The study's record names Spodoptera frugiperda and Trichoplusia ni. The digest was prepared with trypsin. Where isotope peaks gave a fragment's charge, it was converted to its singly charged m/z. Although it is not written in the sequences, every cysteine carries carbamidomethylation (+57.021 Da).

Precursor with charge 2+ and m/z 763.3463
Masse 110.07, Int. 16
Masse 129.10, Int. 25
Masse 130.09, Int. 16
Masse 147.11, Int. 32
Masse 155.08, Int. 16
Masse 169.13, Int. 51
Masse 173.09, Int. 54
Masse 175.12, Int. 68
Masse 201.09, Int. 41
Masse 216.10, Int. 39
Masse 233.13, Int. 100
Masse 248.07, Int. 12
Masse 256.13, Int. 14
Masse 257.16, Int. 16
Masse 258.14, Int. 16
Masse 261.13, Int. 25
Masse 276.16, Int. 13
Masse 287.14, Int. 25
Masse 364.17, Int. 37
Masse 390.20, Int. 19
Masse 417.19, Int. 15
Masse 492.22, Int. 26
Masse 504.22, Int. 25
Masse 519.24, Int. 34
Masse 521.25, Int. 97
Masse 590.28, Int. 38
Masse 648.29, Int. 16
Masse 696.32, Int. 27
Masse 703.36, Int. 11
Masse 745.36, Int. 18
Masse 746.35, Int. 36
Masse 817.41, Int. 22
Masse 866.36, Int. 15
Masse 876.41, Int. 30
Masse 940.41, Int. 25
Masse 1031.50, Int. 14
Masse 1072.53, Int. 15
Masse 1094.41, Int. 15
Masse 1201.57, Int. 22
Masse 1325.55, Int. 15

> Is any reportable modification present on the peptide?
Yes, namely oxidation on M1 and oxidation on M4.

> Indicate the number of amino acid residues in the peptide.
Residues: 13.

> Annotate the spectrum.
129.10 (y1-H2O), 130.09 (y1-NH3), 147.11 (y1), 233.13 (a2), 258.14 (y2-H2O), 261.13 (b2), 276.16 (y2), 390.20 (y3), 519.24 (y4), 590.28 (y5), 703.36 (y6), 817.41 (y7), 1031.50 (y9), 1201.57 (y11-CH4SO)

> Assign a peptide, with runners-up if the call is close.
M[Oxidation]ISM[Oxidation]DVNIAENEK (99%)

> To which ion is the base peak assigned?
The signal at m/z 233.13 corresponds to a2, namely the first 2 residues (MI), charge 1+, minus CO.

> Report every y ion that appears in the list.
y1, y2, y3, y4, y5, y6, y7 and y9.